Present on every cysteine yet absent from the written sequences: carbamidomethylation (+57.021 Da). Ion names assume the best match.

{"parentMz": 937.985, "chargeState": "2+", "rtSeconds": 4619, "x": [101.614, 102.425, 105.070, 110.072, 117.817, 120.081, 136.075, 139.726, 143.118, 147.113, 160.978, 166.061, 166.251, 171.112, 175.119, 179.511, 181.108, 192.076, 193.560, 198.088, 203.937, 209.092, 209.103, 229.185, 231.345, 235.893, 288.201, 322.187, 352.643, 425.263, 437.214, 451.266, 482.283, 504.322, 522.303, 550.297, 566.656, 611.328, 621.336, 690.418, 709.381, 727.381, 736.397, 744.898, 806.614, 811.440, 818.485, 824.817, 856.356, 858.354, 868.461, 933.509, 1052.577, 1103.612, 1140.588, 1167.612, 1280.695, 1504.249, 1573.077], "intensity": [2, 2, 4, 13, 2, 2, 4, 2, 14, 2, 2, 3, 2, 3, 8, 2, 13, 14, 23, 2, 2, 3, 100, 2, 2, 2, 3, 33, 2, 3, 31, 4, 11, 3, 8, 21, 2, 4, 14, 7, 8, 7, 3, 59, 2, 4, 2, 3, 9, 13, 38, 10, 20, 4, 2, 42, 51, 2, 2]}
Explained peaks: 175.12 = y1 +R, 288.20 = y2 +L, 425.26 = y3 +H, 482.28 = y4 +G, 611.33 = y5 +E, 811.44 = y7 +SL, 868.46 = y8 +G, 1052.58 = y10 +IA, 1167.61 = y11 +D, 1280.70 = y12 +L, 709.38 = y13++ +H, 744.90 = y14++ +A, 181.11 = int AH-CO, 209.10 = int AH, 322.19 = int AHL, 437.21 = int AHLD, 110.07 = immonium H
Best candidate: Q[Deamidated]EKAHLDIAGSLEGHLR (moderate); QEKAHLDIAGSLEGHLR with an M+1 precursor (very weak)
Deamidation and a 13C precursor both add about 1 Da.
From protein: Apolipoprotein B-100 (APOB, P04114) | Protein positions: 3654-3670 | Species: Homo sapiens

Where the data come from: organism=Homo sapiens. Experimental condition: extract: depleted plasma, basic reversed-phase peptide fraction; fraction: 8. Fragmentation technique: HCD.